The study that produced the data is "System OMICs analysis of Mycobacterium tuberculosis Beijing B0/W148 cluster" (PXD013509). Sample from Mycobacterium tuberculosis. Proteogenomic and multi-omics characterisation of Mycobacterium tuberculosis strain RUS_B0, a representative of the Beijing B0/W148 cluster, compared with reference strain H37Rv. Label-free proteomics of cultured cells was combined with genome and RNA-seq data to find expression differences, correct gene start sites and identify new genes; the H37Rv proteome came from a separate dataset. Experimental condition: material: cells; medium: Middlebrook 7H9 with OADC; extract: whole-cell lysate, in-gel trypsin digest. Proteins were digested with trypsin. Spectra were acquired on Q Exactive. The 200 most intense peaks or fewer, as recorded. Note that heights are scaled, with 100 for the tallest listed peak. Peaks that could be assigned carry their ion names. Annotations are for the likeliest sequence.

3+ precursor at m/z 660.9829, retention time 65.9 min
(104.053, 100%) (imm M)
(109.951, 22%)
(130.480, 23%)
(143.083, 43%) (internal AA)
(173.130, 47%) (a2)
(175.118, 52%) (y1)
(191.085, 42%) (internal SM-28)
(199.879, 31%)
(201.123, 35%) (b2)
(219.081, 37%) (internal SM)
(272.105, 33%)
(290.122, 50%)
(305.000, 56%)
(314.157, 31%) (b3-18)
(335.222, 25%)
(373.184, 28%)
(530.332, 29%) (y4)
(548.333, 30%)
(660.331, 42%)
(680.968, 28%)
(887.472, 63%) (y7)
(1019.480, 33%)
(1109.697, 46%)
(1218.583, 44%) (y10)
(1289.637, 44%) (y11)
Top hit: ISMASMAAAEMGHYELLR
Probability: 0.90
Modifications: none
Matched intensity: 56%
Bond coverage: 6 of 17
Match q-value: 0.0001
Observed mass: 1979.927 Da